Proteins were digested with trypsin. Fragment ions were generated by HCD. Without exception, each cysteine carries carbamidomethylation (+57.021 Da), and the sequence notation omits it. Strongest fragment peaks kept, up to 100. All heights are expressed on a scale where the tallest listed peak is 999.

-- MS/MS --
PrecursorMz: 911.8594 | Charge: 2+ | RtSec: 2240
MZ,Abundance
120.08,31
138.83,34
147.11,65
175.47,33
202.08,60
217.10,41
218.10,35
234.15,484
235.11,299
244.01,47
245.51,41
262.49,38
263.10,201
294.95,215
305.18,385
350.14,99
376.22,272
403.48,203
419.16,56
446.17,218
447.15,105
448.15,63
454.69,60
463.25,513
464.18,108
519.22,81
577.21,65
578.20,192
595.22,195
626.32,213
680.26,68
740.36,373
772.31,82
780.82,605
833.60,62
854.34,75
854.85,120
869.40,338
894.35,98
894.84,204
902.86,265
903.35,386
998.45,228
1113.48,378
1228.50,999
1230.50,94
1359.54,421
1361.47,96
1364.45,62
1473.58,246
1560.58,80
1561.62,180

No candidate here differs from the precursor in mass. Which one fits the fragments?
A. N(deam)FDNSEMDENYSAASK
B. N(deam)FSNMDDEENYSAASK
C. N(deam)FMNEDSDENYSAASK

Select B (N(deam)FSNMDDEENYSAASK).

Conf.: near certain
Labelled peaks: 120.08 is immonium F | 147.11 is y1 | 202.08 is int. SN | 234.15 is y2 | 235.11 is a2 | 263.10 is b2 | 305.18 is y3 | 350.14 is b3 | 376.22 is y4 | 446.17 is b4-H2O | 447.15 is b4-NH3 | 448.15 is int. SNMD | 463.25 is y5 | 464.18 is b4 | 577.21 is b5-H2O | 578.20 is b5-NH3 | 595.22 is b5 | 626.32 is y6 | 680.26 is y12^2 | 740.36 is y7 | 772.31 is y14-NH3^2 | 780.82 is y14^2 | 854.34 is y15^2 | 854.85 is y15^2 isotope | 869.40 is y8 | 902.86 is parent-H2O^2 | 903.35 is parent-NH3^2 | 998.45 is y9 | 1113.48 is y10 | 1228.50 is y11 | 1359.54 is y12 | 1473.58 is y13